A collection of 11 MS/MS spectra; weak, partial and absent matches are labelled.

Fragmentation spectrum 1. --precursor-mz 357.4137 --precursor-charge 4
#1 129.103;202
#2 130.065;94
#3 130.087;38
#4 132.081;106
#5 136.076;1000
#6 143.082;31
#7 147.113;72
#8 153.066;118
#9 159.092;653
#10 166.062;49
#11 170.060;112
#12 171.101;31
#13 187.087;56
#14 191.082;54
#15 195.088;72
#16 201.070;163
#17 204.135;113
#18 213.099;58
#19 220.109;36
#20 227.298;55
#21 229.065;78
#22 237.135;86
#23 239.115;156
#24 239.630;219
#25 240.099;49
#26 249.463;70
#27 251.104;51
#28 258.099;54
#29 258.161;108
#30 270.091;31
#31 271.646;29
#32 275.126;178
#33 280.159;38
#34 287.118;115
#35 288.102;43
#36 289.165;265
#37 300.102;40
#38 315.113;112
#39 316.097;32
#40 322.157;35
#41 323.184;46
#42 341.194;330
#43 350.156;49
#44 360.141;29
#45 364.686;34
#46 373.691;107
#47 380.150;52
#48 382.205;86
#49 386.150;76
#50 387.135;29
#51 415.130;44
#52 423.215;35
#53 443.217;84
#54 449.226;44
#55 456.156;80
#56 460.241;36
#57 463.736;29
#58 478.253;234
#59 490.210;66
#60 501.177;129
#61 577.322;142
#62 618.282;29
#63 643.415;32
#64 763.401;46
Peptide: NS[-18.0106]MADYWVHHGK
Confidence: about even, 60%
Runners-up: NSMAD[-18.0106]YWVHHGK (less likely, 30%)
Explained peaks for the first candidate: 136.076 (immonium Y); 159.092 (immonium W); 341.194 (y3); 289.165 (y5^2+); 478.253 (y4); 239.630 (y4^2+); 129.103 (y1-18); 275.126 (internal HH); 201.070 (internal S[-18.0106]M); 577.322 (y5); 501.177 (b5); 287.118 (a3); 204.135 (y2); 315.113 (b3); 373.691 (y6-17^2+); 382.205 (y6^2+); 237.135 (internal VH); 386.150 (b4); 195.088 (internal HG); 147.113 (y1); 166.062 (b2-18); 323.184 (y3-18); 763.401 (y6); 130.087 (y1-17); 460.241 (y4-18); 423.215 (internal WVH); 171.101 (y3^2+); 387.135 (internal S[-18.0106]MAD); 463.736 (y7^2+)

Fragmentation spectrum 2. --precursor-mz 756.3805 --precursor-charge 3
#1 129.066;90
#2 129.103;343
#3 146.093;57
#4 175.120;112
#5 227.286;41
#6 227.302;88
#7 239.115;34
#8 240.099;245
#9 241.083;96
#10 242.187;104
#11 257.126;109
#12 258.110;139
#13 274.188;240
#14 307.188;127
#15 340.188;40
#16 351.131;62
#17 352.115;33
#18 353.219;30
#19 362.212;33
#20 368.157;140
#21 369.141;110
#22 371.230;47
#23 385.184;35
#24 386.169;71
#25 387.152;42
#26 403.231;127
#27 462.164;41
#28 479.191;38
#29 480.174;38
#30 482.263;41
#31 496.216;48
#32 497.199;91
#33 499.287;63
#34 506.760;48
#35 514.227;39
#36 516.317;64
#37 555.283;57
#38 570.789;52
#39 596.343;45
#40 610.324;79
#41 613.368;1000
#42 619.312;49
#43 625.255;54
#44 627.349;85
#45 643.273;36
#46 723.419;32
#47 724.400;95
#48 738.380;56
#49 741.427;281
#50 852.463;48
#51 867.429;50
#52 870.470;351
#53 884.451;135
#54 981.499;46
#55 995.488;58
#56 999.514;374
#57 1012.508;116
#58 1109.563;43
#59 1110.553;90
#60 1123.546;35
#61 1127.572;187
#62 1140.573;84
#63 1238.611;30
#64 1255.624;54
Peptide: IEEMGLPIEPYEWYLDLR at M+1
Confidence: about even, 40%
Explained peaks: 403.231 (y3); 1012.508 (b9); 175.120 (y1); 516.317 (y4); 499.287 (y4-17); 1109.563 (b10); 340.188 (y5^2+)

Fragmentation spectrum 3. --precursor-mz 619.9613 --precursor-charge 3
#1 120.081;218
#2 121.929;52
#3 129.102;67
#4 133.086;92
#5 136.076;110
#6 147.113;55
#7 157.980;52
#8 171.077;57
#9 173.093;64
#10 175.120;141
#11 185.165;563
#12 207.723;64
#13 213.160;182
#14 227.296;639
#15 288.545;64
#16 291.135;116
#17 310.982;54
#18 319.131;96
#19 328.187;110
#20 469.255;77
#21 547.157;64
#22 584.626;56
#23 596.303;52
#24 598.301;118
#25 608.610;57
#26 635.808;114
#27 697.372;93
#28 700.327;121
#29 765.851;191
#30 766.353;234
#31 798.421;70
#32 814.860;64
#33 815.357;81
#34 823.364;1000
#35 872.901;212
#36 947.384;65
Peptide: LVDMESSYLTVEFFR, carrying a sodium ion in place of a proton (+21.982 Da) at an undetermined site
Confidence: highly likely, 90%
Protein: Phragmoplastin DRP1C (DRP1C, Q8LF21)
Explained peaks: 823.364 (y13^2+); 185.165 (a2); 766.353 (y12^2+ iso1); 120.081 (immonium F); 872.901 (y14^2+); 765.851 (y12^2+); 213.160 (b2); 175.120 (y1); 700.327 (y11^2+); 598.301 (y4); 136.076 (immonium Y); 328.187 (b3); 697.372 (y5); 815.357 (y13-17^2+ iso1); 469.255 (y3); 798.421 (y6); 947.384 (b8); 814.860 (y13-17^2+)

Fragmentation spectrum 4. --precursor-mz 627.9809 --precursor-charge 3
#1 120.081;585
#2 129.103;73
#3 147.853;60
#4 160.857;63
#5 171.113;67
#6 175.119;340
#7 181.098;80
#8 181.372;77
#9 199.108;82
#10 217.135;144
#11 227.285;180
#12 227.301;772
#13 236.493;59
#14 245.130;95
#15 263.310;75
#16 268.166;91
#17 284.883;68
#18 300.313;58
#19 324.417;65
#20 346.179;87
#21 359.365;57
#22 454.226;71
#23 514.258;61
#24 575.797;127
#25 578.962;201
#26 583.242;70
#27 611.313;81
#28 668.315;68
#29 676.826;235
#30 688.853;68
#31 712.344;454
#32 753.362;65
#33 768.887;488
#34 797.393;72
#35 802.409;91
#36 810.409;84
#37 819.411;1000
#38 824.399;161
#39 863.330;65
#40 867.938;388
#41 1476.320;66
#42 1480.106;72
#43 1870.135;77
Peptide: FPTLASDIAAAANEALER and a sodium ion in place of a proton (+21.982 Da), position not fixed by the fragments
Confidence: highly likely, 90%
Protein: Phragmoplastin DRP1C (DRP1C, Q8LF21)
Explained peaks: 819.411 (y16^2+); 120.081 (immonium F); 768.887 (y15^2+); 712.344 (y14^2+); 867.938 (y17^2+); 175.119 (y1); 676.826 (y13^2+); 578.962 (y17^3+); 217.135 (a2); 575.797 (y11^2+); 245.130 (b2); 346.179 (b3); 810.409 (y16-18^2+); 199.108 (internal PT); 181.098 (internal PT-18); 668.315 (y13-17^2+); 171.113 (internal PT-28)

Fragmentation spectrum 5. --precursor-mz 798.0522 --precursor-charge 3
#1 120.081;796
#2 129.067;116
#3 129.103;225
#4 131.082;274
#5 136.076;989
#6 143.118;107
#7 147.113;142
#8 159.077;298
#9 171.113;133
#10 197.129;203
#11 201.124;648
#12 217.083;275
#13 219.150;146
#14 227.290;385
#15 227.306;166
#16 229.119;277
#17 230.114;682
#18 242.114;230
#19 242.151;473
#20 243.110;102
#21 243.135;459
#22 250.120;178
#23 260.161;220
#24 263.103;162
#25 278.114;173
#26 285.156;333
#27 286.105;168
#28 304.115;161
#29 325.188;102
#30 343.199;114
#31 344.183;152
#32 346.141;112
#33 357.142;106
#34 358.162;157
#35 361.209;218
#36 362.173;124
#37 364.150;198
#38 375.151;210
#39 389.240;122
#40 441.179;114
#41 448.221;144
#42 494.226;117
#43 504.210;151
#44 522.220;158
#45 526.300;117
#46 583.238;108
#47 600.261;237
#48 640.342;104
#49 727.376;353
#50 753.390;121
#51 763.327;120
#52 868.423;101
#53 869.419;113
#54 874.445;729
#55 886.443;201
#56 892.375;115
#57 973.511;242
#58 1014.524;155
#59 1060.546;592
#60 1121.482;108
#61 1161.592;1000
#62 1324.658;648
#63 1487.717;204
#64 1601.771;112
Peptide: ASTDFVGLNYYTSVFSNHLEK
Confidence: almost certain, 99%
Modifications: none
Backbone bonds with an ion: 16 of 20
Explained peaks: 1161.592 (y10); 136.076 (immonium Y); 120.081 (immonium F); 874.445 (y7); 1324.658 (y11); 1060.546 (y9); 243.135 (internal LE); 727.376 (y6); 285.156 (internal GLN); 159.077 (b2); 217.083 (internal TD); 131.082 (a2); 973.511 (y8); 242.114 (b3-18); 129.103 (y1-18); 375.151 (b4); 1487.717 (y12); 886.443 (y15^2+); 364.150 (internal TDF); 250.120 (internal NY-28); 278.114 (internal NY); 286.105 (internal STD-18); 263.103 (internal DF); 304.115 (internal STD); 522.220 (b5); 504.210 (b5-18); 448.221 (internal GLNY); 147.113 (y1); 171.113 (internal GL); 362.173 (internal DFV); 389.240 (y3); 494.226 (a5); 526.300 (y4); 441.179 (internal NYY); 346.141 (internal TDF-18); 1601.771 (y13); 143.118 (internal GL-28); 357.142 (b4-18); 640.342 (y5)

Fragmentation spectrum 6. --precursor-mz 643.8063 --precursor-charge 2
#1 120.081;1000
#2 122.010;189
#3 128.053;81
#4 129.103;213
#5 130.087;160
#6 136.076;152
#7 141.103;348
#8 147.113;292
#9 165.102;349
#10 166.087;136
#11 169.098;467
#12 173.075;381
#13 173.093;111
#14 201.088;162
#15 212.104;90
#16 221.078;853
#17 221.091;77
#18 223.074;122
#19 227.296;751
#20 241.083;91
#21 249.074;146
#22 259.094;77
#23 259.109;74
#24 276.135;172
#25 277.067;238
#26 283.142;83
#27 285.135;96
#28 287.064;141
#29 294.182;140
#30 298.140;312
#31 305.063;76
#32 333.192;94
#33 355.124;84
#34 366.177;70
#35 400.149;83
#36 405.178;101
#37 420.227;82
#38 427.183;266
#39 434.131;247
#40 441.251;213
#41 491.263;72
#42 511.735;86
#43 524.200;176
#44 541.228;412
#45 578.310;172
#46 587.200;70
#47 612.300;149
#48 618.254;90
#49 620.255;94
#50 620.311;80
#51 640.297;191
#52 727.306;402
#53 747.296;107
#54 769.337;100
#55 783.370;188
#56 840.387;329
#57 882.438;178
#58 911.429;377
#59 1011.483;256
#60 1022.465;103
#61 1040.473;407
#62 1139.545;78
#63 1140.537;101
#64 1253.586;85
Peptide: FQEVYEASWK
Confidence: almost certain, 99%
Modifications: none
Backbone bonds with an ion: 9 of 9
Protein: Cytosolic isocitrate dehydrogenase [NADP] (CICDH, Q9SRZ6)
Explained peaks: 120.081 (immonium F); 147.113 (y1); 1011.483 (y8); 129.103 (y1-18); 783.370 (y6); 882.438 (y7); 276.135 (b2); 130.087 (y1-17); 136.076 (immonium Y); 405.178 (b3); 333.192 (y2); 420.227 (y3); 620.311 (y5); 1139.545 (y9); 259.109 (b2-17); 491.263 (y4)

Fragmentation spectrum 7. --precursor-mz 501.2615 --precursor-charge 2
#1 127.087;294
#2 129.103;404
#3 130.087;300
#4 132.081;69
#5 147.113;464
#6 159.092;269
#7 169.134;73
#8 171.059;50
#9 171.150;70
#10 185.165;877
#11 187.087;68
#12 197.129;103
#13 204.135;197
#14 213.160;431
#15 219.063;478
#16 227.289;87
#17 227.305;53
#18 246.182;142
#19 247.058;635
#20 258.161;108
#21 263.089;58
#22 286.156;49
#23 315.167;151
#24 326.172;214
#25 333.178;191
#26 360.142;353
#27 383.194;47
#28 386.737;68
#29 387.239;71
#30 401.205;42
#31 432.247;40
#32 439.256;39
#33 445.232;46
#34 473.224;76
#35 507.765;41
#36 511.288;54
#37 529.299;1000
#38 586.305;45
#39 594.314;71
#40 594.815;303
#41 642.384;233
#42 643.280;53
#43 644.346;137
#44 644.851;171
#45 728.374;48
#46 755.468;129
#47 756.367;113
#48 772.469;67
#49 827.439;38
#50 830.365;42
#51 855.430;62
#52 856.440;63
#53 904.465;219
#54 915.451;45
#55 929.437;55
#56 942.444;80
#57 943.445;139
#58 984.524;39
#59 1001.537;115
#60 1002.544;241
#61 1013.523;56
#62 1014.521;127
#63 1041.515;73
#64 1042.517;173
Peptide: PC[+45.9877]IIPVEGK
Confidence: almost certain, 99%
Modifications: methylthio (MMTS) blocking on C2
Backbone bonds with an ion: 8 of 8
Explained peaks: 529.299 (y5); 247.058 (b2); 219.063 (a2); 147.113 (y1); 129.103 (y1-18); 360.142 (b3); 130.087 (y1-17); 642.384 (y6); 904.465 (y8); 326.172 (internal PVE); 204.135 (y2); 333.178 (y3); 315.167 (y3-18); 755.468 (y7); 197.129 (internal PV); 473.224 (b4); 169.134 (internal PV-28); 263.089 (internal C[+45.9877]I); 511.288 (y5-18); 383.194 (internal PVEG); 445.232 (a4); 432.247 (y4); 439.256 (internal IPVE)

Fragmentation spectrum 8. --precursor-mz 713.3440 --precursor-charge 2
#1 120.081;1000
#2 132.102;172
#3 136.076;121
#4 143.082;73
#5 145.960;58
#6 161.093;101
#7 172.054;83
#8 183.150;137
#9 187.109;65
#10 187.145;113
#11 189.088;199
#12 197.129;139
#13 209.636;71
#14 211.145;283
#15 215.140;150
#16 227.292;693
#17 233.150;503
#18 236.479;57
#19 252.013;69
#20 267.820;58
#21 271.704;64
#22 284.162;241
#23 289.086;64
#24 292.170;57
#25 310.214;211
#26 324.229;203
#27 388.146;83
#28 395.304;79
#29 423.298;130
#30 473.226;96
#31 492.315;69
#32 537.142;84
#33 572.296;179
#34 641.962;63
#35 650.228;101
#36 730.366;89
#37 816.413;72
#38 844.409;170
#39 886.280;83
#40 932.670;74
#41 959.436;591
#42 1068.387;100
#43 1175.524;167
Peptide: VPIIC[+45.9877]TGNDFSTL
Confidence: almost certain, 99%
Modifications: methylthio (MMTS) blocking on C5
Backbone bonds with an ion: 9 of 12
Explained peaks: 120.081 (immonium F); 959.436 (b9); 233.150 (y2); 211.145 (internal PI); 310.214 (b3); 324.229 (internal PII); 189.088 (internal ST); 572.296 (b5); 132.102 (y1); 844.409 (b8); 1175.524 (b11-18); 215.140 (y2-18); 197.129 (b2); 183.150 (internal PI-28); 423.298 (b4); 161.093 (internal ST-28); 473.226 (internal PIIC[+45.9877]); 730.366 (b7); 388.146 (internal TGND); 395.304 (a4); 816.413 (a8)

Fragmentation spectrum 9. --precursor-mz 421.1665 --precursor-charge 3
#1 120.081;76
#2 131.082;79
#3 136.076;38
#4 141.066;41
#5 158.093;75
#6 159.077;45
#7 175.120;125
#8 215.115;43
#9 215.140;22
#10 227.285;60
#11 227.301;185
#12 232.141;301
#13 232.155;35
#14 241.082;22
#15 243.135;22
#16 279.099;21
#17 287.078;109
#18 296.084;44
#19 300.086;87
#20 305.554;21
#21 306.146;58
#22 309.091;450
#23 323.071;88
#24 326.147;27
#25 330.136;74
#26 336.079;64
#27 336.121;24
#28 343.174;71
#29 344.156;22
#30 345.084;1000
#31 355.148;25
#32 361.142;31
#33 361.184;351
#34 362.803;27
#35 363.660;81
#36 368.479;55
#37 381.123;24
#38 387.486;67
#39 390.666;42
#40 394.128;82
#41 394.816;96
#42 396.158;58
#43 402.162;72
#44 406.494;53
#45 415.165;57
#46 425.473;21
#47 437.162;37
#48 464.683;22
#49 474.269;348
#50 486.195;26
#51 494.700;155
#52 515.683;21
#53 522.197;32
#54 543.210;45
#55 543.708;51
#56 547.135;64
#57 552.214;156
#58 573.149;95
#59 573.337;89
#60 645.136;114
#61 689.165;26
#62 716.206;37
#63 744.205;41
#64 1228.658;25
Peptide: GTDC[+45.9877]LDVLEGR with a calcium ion in place of two protons (+37.947 Da) (unlocalised)
Confidence: highly likely, 90%
Protein: Phragmoplastin DRP1C (DRP1C, Q8LF21)
Explained peaks: 361.184 (y3); 474.269 (y4); 232.141 (y2); 552.214 (y9^2+); 494.700 (y8^2+); 175.120 (y1); 573.337 (y5); 363.660 (y6^2+); 131.082 (a2); 158.093 (y1-17); 330.136 (y8^3+); 402.162 (y10^3+); 343.174 (y3-18); 415.165 (p-18^3+); 368.479 (y9^3+); 543.708 (y9-18^2+ iso1); 159.077 (b2); 543.210 (y9-18^2+); 215.115 (y2-17); 141.066 (b2-18); 689.165 (b6); 355.148 (y6-17^2+); 344.156 (y3-17)

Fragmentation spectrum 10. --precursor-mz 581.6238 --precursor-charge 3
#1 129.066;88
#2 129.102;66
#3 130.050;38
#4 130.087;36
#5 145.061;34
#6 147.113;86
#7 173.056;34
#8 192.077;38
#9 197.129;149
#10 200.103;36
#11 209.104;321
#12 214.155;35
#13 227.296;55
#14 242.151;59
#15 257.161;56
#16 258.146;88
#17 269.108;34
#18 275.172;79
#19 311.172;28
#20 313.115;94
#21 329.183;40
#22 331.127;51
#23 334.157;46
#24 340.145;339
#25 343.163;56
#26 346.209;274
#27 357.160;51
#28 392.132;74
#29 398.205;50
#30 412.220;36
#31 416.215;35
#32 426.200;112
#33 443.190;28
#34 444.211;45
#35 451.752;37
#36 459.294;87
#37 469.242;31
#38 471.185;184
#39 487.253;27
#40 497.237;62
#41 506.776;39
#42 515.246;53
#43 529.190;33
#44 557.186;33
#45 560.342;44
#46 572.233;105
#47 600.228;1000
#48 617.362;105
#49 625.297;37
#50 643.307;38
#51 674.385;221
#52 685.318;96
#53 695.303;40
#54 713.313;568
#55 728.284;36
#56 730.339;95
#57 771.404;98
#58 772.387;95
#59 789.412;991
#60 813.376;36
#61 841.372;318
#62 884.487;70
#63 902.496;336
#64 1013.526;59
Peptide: AHMMEIQIN[+0.9840]GGTIAQK
Confidence: almost certain, 99%
Modifications: deamidation on N9
Backbone bonds with an ion: 14 of 15
Explained peaks: 600.228 (b5); 789.412 (y8); 713.313 (b6); 340.145 (b3); 902.496 (y9); 209.104 (b2); 841.372 (b7); 346.209 (y3); 674.385 (y7); 471.185 (b4); 617.362 (y6); 572.233 (a5); 771.404 (y8-18); 685.318 (a6); 772.387 (y8-17); 258.146 (y2-17); 459.294 (y4); 147.113 (y1); 275.172 (y2); 392.132 (internal MME); 884.487 (y9-18); 129.102 (y1-18); 1013.526 (y10-17); 242.151 (internal IQ); 343.163 (internal IN[+0.9840]GG); 257.161 (y2-18); 357.160 (b6^2+); 331.127 (internal N[+0.9840]GGT); 560.342 (y5); 329.183 (y3-17); 695.303 (b6-18); 506.776 (y10-18^2+); 451.752 (y9^2+); 130.087 (y1-17); 200.103 (internal AQ); 813.376 (a7); 214.155 (internal IQ-28); 173.056 (internal N[+0.9840]G); 145.061 (internal N[+0.9840]G-28); 269.108 (internal HM); 529.190 (internal HMME); 443.190 (a4)

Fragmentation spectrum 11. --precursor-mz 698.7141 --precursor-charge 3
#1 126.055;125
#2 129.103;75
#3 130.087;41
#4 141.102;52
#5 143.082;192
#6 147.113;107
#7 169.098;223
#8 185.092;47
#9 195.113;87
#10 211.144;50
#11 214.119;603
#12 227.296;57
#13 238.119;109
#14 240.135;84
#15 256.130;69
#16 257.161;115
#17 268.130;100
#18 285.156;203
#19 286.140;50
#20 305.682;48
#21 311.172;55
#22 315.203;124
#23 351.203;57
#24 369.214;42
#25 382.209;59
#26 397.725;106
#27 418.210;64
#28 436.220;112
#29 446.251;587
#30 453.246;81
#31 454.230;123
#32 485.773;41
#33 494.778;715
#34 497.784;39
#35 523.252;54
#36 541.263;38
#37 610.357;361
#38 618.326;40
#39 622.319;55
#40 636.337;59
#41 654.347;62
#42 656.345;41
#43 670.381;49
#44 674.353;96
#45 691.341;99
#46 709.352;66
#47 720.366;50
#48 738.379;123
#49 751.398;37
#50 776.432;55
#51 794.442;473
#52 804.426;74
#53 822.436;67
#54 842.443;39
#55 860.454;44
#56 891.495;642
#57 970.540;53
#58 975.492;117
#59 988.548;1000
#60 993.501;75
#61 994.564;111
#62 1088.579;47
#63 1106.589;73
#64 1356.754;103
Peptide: unassigned

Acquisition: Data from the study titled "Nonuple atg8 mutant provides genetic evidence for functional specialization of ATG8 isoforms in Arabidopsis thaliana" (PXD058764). Origin (species): Arabidopsis thaliana. Sample details: strain: Col-0; material: seedlings, 7-day-old; extract: streptavidin pull-down of biotinylated proteins, on-bead trypsin digest. Enzyme: trypsin. Note that the data were acquired on Orbitrap Exploris 480 with HCD fragmentation.